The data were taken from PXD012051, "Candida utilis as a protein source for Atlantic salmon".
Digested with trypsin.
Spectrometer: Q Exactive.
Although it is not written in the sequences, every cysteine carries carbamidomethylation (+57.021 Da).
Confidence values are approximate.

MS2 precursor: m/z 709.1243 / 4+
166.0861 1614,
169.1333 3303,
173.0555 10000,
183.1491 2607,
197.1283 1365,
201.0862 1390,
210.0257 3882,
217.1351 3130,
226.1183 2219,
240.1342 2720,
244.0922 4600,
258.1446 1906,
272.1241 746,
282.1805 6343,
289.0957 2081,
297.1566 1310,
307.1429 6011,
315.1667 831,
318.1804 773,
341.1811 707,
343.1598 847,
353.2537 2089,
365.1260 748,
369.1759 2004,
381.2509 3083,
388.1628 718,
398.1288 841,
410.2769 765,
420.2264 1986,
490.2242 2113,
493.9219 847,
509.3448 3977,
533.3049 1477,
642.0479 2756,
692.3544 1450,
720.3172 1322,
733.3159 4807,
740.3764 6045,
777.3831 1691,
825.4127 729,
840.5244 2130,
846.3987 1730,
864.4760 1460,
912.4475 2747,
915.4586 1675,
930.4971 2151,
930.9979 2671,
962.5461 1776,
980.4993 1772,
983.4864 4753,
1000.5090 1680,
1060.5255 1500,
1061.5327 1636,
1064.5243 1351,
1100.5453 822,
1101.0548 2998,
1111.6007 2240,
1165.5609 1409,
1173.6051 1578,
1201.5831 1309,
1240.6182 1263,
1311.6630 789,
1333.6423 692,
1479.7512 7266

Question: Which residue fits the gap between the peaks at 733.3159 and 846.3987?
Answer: Taking the difference yields 113.0828, in agreement with leucine or isoleucine (L/I), residue mass 113.0841.

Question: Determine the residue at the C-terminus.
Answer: K, lysine.

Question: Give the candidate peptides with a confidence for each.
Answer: DGAGDVAFIKPLAVPAAEKASYELLCK
Posterior probability: 0.99

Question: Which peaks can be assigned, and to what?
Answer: 307.14 y2+; 420.23 y3+; 533.30 y4+; 825.41 y6+; 912.45 y7+; 983.49 y8+; 1240.62 y10+; 1311.66 y11+; 1479.75 y13+; 740.38 y13++; 493.92 y13+++; 930.50 y17++; 173.06 b2+; 244.09 b3+; 733.32 b8+; 846.40 b9+; 398.13 b5-H2O+; 169.13 internal VP-CO; 197.13 internal VP; 201.09 internal AE; 240.13 internal PAA; 258.14 internal EK; 272.12 internal GDV; 282.18 internal PLA; 318.18 internal VAF; 343.16 internal AGDV; 369.18 internal PAAE; 381.25 internal PLAV; 410.28 internal KPLA; 931.00 y17++ isotope